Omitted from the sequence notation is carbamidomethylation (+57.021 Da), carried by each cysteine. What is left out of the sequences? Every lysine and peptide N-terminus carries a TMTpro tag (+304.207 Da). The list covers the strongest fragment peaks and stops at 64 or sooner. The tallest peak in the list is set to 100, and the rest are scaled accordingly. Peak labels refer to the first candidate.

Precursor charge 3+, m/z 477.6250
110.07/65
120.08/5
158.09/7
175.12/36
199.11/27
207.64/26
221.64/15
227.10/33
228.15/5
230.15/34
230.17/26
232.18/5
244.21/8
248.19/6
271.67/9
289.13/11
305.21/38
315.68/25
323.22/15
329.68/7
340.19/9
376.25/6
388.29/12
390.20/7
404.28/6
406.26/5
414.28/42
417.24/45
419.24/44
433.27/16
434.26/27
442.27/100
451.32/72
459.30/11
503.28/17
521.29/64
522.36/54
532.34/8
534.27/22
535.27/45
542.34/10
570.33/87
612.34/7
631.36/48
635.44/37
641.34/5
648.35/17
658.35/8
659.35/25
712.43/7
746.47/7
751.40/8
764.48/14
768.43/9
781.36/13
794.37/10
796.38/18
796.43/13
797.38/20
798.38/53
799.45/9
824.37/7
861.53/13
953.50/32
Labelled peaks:
ion	m/z
imm. H	110.07
b1++	221.64
intact tag	305.21
int. PEL	340.19
b4-NH3++	390.20
a1	414.28
b1	442.27
y1	451.32
y2	522.36
a2	542.34
b2	570.33
y3	635.44
y4-H2O	746.47
y4	764.48
a4	768.43
b4	796.43
y5	861.53
Leading candidate: HQPELAK (high, 99%)
Modifications: only the fixed ones; Formula: C52[13C]14H109N13[15N]4O17; Theoretical neutral mass: 1429.8538 Da; Cleavages seen: 6 of 6; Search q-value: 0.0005; From protein: Xylosyltransferase 1 (Xylt1, Q811B1); Residues: 170-176; Residues the ladder does not order: none

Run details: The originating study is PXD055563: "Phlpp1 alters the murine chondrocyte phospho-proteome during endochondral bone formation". Sample from Mus musculus. Enzyme used for proteolysis: trypsin. Spectrometer: Orbitrap Fusion Lumos.